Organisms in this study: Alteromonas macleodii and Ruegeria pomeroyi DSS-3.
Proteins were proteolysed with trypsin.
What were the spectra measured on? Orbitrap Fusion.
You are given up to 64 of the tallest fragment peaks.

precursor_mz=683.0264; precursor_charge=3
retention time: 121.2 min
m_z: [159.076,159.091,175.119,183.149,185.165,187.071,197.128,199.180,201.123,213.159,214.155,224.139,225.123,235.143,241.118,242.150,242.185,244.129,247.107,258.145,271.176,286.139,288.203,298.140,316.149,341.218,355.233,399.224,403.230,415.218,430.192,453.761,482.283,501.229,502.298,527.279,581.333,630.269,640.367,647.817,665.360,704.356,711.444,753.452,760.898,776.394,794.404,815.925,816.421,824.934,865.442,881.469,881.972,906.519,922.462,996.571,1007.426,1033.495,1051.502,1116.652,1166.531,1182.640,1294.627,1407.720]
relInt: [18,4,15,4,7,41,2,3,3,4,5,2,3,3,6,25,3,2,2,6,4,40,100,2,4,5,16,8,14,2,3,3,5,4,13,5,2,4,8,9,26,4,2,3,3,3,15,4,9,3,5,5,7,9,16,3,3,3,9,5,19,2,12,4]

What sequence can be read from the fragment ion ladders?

Precursor m/z = 683.0264, charge = 3+, neutral mass = 2046.057 Da.

The y series goes from the C-terminus, and its starting value is water plus a proton (19.018):
y1 175.119: +156.101 = R
y2 288.203: +113.084 = L/I
y3 403.230: +115.027 = D
y4 502.298: +99.068 = V
y5 665.360: +163.062 = Y
y6 794.404: +129.044 = E
y7 865.442: +71.038 = A
y8 922.462: +57.020 = G
y9 1051.502: +129.040 = E
y10 1166.531: +115.029 = D
y11 1294.627: +128.096 = K
y12 1407.720: +113.093 = L/I
Mass difference, last y ion to MH+: 639.34 = a gap, not read here

For the b series, read from the N-terminus and start from a proton (1.007):
b ion 187.071: +186.064 = maybe W, or A + D, or E + G; order not shown
b ion 286.139: +99.068 = V
b ion 399.224: +113.085 = L/I
b ion 527.279: +128.055 = Q
b ion 640.367: +113.088 = L/I
b ion 753.452: +113.085 = L/I
b ion 996.571: +243.119 = maybe D + K, or G + W, or R + S; order not shown
b ion 1182.640: +186.069 = maybe W, or A + D, or E + G; order not shown

The steps fix [gap 186.064]VLQLLKDEGAEYVDLR, where a mass stands for residues that they leave open. L stands for leucine or isoleucine, which have the same mass.

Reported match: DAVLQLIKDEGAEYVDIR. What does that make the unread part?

186.064 Da is DA, whose residues add up to 186.064.
The whole peptide comes to 2046.063 Da, against 2046.057 measured.

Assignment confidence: very high
Explained peaks:
- 288.20: y2
- 187.07: b2
- 286.14: b3
- 665.36: y5
- 242.15: internal LQ
- 1166.53: y10
- 159.08: a2
- 355.23: internal LQL
- 922.46: y8
- 794.40: y6
- 175.12: y1
- 403.23: y3
- 502.30: y4
- 1294.63: y11
- 647.82: y11^2
- 1051.50: y9
- 816.42: y14-17^2
- 640.37: b6
- 399.22: b4
- 185.17: internal VL-28
- 881.97: y15^2 iso1
- 258.15: a3
- 881.47: y15^2
- 341.22: internal VLQ
- 865.44: y7
- 214.16: internal LQ-28
- 527.28: b5
- 815.93: y14-18^2
- 1407.72: y12
- 271.18: y2-17
- 213.16: internal VL
- 704.36: y12^2
- 760.90: y13^2
- 242.19: internal IK
- 824.93: y14^2
- 430.19: internal KDEG
- 1033.50: y9-18
- 753.45: b7
- 776.39: y6-18
- 996.57: b9
- 244.13: internal KD
- 1182.64: b11
Likely co-fragmented peptide: LSDVLWSQPLPLVDGIHR, charge 3, m/z 682.38; its peaks: b2 201.12, b3 316.15, b4 415.22, y4 482.28, y8 906.52, y10 1116.65